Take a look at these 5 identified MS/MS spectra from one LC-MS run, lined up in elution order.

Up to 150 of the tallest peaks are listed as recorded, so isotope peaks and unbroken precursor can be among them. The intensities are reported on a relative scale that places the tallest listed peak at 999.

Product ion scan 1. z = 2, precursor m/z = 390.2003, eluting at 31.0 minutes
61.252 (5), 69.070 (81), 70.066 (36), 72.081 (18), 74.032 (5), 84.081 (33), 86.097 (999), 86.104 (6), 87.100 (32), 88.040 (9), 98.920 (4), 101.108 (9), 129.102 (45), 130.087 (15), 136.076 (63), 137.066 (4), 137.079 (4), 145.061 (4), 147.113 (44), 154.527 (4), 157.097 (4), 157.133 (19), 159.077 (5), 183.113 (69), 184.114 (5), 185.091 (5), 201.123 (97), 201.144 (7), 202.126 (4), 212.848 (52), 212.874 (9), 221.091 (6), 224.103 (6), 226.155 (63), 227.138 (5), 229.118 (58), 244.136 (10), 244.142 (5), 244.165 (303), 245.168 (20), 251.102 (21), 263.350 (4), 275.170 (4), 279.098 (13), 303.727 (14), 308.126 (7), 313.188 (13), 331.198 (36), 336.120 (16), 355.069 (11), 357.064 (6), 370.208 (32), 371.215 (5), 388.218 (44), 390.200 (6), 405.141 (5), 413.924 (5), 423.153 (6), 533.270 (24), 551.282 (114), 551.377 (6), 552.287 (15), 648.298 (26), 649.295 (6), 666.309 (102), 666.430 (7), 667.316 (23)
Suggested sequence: IDYGSPK
Confidence: 99%
PTMs: none
Elemental formula: C35H54N8O12
Error: -0.1 ppm
Share of listed intensity explained: 86%
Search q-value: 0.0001
Order not shown by the fragments: none
Identified fragments:
Imm-L/I 86.097
y2 244.165
y5 551.282
y6 666.309
a2 201.123
y2-H2O 226.155
Imm-Y 136.076
b2 229.118
y1-H2O 129.102
y1 147.113
y4 388.218
y3 331.198
Imm-P 70.066
Imm-K-NH3 84.081
y4-H2O 370.208
Imm-L/I isotope 87.100
y6-H2O 648.298
y5-H2O 533.270
y6 isotope 667.316
internal-DY-CO 251.102
y2 isotope 245.168
internal-DYG 336.120
y5 isotope 552.287
y1-NH3 130.087
internal-DY 279.098
y3-H2O 313.188
Imm-K 101.108
Imm-D 88.040
internal-YGS 308.126
y6-H2O isotope 649.295
internal-DYGS 423.153
precursor^2+ 390.200
internal-YG 221.091
internal-SP 185.091
y2-NH3 227.138
a2 isotope 202.126
Imm-Y isotope 137.079
internal-GS 145.061
internal-SP-CO 157.097

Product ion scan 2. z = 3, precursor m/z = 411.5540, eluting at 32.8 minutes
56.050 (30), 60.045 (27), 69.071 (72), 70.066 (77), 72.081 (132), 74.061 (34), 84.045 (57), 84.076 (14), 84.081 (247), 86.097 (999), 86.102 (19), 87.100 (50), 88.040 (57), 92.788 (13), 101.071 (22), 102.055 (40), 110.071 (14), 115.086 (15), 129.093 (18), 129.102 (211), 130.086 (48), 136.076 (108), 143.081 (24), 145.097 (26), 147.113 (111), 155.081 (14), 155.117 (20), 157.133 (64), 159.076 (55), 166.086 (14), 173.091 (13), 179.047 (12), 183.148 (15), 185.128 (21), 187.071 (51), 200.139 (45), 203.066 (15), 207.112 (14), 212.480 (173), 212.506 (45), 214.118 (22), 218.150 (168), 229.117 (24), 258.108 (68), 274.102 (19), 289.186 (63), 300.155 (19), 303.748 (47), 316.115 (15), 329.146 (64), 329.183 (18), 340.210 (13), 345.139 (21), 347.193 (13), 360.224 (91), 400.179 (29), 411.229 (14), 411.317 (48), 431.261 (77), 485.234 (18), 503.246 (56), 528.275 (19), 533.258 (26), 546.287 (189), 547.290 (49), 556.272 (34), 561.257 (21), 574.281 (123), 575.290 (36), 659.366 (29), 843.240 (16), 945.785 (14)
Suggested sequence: KTASDAIDAAAAK
Confidence: 99%
PTMs: none
Elemental formula: C51H89N15O20
Error: -0.5 ppm
Share of listed intensity explained: 74%
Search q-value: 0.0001
Order not shown by the fragments: K1-D5
Identified fragments:
Imm-L/I 86.097
Imm-K-NH3 84.081
y1-H2O 129.102
y6 546.287
y2 218.150
b6 574.281
y1 147.113
y4 360.224
y5 431.261
internal-DAA 258.108
internal-AI-CO 157.133
internal-DAAA 329.146
y3 289.186
Imm-D 88.040
b5 503.246
internal-AS 159.076
internal-DA 187.071
Imm-L/I isotope 87.100
y6 isotope 547.290
y1-NH3 130.086
y2-H2O 200.139
b6 isotope 575.290
b6-H2O 556.272
y1^2+ 74.061
y7 659.366
Imm-S 60.045
y3^2+ 145.097
internal-AA 143.081
internal-ID 229.117
internal-AAA 214.118
internal-AI 185.128
internal-ASDA 345.139
internal-ASD 274.102
internal-DAI 300.155
y6-H2O 528.275
b5-H2O 485.234
internal-SD 203.066
internal-AA-CO 115.086
internal-TA-H2O 155.081
internal-TA 173.091

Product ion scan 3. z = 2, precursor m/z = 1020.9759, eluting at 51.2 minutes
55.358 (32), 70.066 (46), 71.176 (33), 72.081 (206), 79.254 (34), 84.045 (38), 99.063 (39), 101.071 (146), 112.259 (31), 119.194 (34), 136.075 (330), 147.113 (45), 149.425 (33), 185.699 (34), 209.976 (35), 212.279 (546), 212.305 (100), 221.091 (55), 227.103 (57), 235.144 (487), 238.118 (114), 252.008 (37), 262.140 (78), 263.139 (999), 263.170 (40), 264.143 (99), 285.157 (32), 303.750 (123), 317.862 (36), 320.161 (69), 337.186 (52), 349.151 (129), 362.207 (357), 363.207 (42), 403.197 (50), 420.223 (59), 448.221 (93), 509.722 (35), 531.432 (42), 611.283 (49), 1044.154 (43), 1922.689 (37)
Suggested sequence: VYVYGQPETTSYEYVDK
Confidence: 90%
PTMs: none
Elemental formula: C94H133N19O32
Error: +0.4 ppm
Share of listed intensity explained: 66%
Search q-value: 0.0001
Order not shown by the fragments: V1-Y2, Y4-V15
Identified fragments:
b2 263.139
a2 235.144
b3 362.207
Imm-Y 136.075
Imm-V 72.081
Imm-Q 101.071
internal-YGQ 349.151
b2 isotope 264.143
internal-VYGQ 448.221
y2 262.140
internal-VYG 320.161
internal-PE 227.103
internal-YG 221.091
Imm-P 70.066
y1 147.113
b3 isotope 363.207
Imm-E-H2O 84.045

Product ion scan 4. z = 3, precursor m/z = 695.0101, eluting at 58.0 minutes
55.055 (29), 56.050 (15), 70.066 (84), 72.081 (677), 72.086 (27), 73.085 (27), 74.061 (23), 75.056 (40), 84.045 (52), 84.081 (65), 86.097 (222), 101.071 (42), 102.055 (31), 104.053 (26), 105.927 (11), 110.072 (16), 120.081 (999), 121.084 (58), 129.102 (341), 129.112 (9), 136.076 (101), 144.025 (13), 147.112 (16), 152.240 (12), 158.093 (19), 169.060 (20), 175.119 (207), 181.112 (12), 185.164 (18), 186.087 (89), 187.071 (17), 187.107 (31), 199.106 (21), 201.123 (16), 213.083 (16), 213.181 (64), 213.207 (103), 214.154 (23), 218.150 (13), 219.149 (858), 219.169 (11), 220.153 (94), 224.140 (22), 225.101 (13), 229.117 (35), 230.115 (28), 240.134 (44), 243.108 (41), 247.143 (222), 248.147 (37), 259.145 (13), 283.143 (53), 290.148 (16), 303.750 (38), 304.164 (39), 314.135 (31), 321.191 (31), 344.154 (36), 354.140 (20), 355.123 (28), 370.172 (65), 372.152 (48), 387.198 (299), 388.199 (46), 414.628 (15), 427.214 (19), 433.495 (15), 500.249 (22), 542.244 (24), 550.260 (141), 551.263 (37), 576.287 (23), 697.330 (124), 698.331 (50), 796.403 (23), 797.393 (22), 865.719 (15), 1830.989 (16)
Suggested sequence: FVGQGEKPTDLDVFYPDR
Confidence: 90%
PTMs: none
Elemental formula: C95H139N23O30
Error: +1.3 ppm
Share of listed intensity explained: 79%
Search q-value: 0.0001
Order not shown by the fragments: F1-V2, Q4-D12
Identified fragments:
Imm-F 120.081
a2 219.149
Imm-V 72.081
y3 387.198
Imm-L/I 86.097
b2 247.143
y1 175.119
y4 550.260
y5 697.330
Imm-Y 136.076
a2 isotope 220.153
internal-GQ 186.087
Imm-P 70.066
Imm-K-NH3 84.081
y3-NH3 370.172
Imm-F isotope 121.084
Imm-E-H2O 84.045
y5 isotope 698.331
internal-GQGE 372.152
y3 isotope 388.199
Imm-Q 101.071
internal-GQG 243.108
b3 304.164
y4 isotope 551.263
b2 isotope 248.147
internal-DL 229.117
internal-PTD 314.135
Imm-E 102.055
Imm-V isotope 73.085
internal-PTDLD 542.244
Imm-T 74.061
y6 796.403
internal-PT 199.106
internal-GE-H2O 169.060
y1-NH3 158.093
internal-GE 187.071
internal-DL-CO 201.123
y2 290.148
Imm-R 129.112

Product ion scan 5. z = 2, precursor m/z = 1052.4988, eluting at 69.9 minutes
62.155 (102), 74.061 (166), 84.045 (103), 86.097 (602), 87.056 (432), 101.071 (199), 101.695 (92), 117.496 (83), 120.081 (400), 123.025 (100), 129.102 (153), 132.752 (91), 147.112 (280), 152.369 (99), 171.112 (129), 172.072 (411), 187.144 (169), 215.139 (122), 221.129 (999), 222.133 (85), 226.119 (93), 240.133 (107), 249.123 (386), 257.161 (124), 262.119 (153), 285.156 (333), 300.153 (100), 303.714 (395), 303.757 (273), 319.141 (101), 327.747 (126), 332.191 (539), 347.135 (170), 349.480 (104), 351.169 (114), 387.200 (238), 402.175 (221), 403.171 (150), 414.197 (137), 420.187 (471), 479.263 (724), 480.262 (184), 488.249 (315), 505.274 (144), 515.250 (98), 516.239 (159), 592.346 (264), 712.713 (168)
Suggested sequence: TFNGLESFDSGDLEIFGQK
Confidence: 90%
PTMs: none
Elemental formula: C94H138N22O33
Error: +1.6 ppm
Share of listed intensity explained: 70%
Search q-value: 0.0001
Order not shown by the fragments: T1-F2, N3-G4, L5-E14, G17-Q18
Identified fragments:
a2 221.129
y4 479.263
Imm-L/I 86.097
y3 332.191
b4 420.187
Imm-N 87.056
internal-NG 172.072
Imm-F 120.081
b2 249.123
internal-NGL 285.156
y1 147.112
y5 592.346
b4-H2O 402.175
Imm-Q 101.071
y4 isotope 480.262
a1 74.061
b5-NH3 516.239
y1-H2O 129.102
internal-FN 262.119
internal-NGLE 414.197
internal-GL 171.112
y2-H2O 257.161
Imm-E-H2O 84.045
internal-FNG 319.141
internal-GLE 300.153
a2 isotope 222.133

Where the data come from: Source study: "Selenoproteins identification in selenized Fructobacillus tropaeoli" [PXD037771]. The sample was sourced from Fructobacillus tropaeoli. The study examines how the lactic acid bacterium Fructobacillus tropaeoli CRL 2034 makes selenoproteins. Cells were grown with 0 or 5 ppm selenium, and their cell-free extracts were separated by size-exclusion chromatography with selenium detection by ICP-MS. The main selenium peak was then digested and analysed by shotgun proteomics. Enzyme used for proteolysis: trypsin. Instrument: Q Exactive HF (fragmentation by HCD).